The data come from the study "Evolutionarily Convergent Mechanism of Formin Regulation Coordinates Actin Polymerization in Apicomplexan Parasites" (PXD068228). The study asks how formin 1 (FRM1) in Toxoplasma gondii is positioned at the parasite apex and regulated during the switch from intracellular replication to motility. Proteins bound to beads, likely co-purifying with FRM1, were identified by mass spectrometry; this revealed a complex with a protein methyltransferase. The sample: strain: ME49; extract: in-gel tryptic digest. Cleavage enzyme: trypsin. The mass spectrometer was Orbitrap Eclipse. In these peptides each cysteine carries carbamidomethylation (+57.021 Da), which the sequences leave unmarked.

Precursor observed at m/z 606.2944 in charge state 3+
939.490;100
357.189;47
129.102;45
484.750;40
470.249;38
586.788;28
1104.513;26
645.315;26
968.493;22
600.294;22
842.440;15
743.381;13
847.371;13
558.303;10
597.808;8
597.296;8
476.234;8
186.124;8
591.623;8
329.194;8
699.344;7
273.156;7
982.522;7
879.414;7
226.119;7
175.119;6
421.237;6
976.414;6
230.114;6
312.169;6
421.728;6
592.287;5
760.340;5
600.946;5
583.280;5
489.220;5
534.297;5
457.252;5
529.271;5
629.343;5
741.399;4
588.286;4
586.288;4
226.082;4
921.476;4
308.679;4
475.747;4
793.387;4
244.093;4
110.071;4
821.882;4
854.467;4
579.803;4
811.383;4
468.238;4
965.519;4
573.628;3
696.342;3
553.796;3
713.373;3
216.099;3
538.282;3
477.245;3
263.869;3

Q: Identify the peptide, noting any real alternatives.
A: RRPTSDKESDGVCPGR (99%)

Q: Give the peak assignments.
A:
357.189 → b6 2+
586.788 → b10 2+
1104.513 → y10
645.315 → y6
600.294 → prec-H2O 3+
847.371 → y8
329.194 → y3
175.119 → y1
421.237 → b7 2+
976.414 → y9
312.169 → y3-NH3
760.340 → y7
489.220 → y4
529.271 → b9 2+
588.286 → y5
821.882 → b15 2+
696.342 → b6-NH3
713.373 → b6
477.245 → b8-NH3 2+

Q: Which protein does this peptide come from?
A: Selenide, water dikinase (TGME49_280560, A0A125YUJ3), residues 854 to 869.

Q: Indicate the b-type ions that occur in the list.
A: b6, b7, b9, b10 and b15.